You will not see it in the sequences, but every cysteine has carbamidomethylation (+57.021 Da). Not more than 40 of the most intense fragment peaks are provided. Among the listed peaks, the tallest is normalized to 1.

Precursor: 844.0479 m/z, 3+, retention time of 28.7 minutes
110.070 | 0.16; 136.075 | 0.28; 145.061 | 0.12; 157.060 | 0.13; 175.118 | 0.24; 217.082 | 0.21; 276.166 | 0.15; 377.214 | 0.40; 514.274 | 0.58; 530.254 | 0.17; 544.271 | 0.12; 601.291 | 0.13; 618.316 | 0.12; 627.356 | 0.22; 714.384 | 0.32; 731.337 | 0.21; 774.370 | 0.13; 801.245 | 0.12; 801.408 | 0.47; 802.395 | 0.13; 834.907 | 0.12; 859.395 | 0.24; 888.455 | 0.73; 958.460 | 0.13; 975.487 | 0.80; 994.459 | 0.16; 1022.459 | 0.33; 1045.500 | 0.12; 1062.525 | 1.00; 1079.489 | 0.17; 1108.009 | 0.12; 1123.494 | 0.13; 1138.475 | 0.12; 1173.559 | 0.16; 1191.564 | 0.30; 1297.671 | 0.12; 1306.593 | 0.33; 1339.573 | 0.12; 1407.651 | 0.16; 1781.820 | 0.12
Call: GGSGGGSDK[+28.0313]AGYTTDESSSSSLHTTR, probability 85%
Intensity explained: 86%
Backbone bonds with an ion: 18 of 25
Source protein: RNA-binding protein FXR2 (Fxr2, Q9WVR4)
Position in protein: 400-425
Species: Mus musculus
Neutral mass: 2529.122 Da
Order not shown by the fragments: G1-G5, S7-K9, A10-G11
Annotation: 110.070 imm H, 136.075 imm Y, 145.061 int. GS, 175.118 y1, 217.082 int. TD, 276.166 y2, 377.214 y3, 514.274 y4, 627.356 y5, 714.384 y6, 731.337 b9, 801.408 y7, 859.395 b11, 888.455 y8, 958.460 y9-NH3, 975.487 y9, 994.459 a12, 1022.459 b12, 1045.500 y10-NH3, 1062.525 y10, 1079.489 y20^2, 1108.009 y21^2, 1123.494 b13, 1173.559 y11-H2O, 1191.564 y11, 1306.593 y12, 1339.573 b15, 1407.651 y13, 1781.820 y17-H2O

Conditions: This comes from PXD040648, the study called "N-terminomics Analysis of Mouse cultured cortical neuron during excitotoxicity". The sample was sourced from Mus musculus. The sample: strain: C57BL/6; material: primary cortical neurons (embryonic, 7 days in vitro); medium: neurobasal medium with B27; extract: N-terminal peptide enrichment (TAILS); fraction: fraction 1. The enzyme used for digestion was trypsin. The instrument was LTQ Orbitrap, and the fragmentation method was HCD.